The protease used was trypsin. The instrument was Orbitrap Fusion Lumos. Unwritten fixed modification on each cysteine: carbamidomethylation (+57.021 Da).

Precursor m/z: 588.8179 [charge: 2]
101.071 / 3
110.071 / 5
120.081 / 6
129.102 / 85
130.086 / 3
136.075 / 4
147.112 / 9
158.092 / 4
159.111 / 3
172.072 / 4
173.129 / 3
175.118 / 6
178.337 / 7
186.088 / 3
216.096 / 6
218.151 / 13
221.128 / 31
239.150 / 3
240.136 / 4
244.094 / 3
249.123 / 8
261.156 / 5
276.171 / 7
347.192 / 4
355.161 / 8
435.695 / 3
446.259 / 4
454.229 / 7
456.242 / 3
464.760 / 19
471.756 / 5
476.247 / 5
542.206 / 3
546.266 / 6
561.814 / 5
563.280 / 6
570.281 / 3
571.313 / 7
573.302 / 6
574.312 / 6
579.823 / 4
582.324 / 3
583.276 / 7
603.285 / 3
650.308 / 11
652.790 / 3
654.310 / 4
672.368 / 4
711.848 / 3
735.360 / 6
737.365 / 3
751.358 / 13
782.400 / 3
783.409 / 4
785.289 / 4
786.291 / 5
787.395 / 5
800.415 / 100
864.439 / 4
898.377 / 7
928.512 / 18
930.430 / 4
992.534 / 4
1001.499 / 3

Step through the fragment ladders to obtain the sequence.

The precursor at m/z 588.8179, charge 2+, has a neutral mass of 1175.621 Da.

y-ion ladder, read starting at the C-terminus, from H2O plus a proton (19.018):
y1 147.112: +128.094 = K
y2 218.151: +71.039 = A
y3 347.192: +129.041 = E
y4 446.259: +99.067 = V
y5 574.312: +128.053 = Q
y7 800.415: +226.103 = perhaps E + P (order unknown)
y8 928.512: +128.097 = K
Last y -> MH+ (whole peptide): 248.12 = perhaps F + T (order unknown)

So far the sequence reads [gap 248.12]K[gap 226.103]QVEAK, with masses in place of the unread parts.

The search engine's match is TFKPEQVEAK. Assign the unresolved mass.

The gap of 248.12 is TF, calculated 248.116.
The gap of 226.103 is PE, calculated 226.095.
Peptide mass: 1175.619 Da (calculated).

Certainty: very strong
Interpreted peaks:
101.071,Imm-Q
120.081,Imm-F
129.102,y1-H2O
130.086,y1-NH3
147.112,y1
218.151,y2
221.128,a2
249.123,b2
276.171,internal FK
347.192,y3
355.161,internal PEQ
446.259,y4
454.229,internal PEQV
456.242,y8-NH3++
464.760,y8++
574.312,y5
583.276,internal PEQVE
654.310,internal PEQVEA
782.400,y7-H2O
800.415,y7
928.512,y8
Probable second peptide in the scan: NEQM[+15.9949]HELLTSSGSANK/3 at m/z 587.94, with b2 244.094, y2 261.156, y5 476.247, y6 563.280, y7 650.308, y8 751.358, b6 785.289, y9 864.439, b7 898.377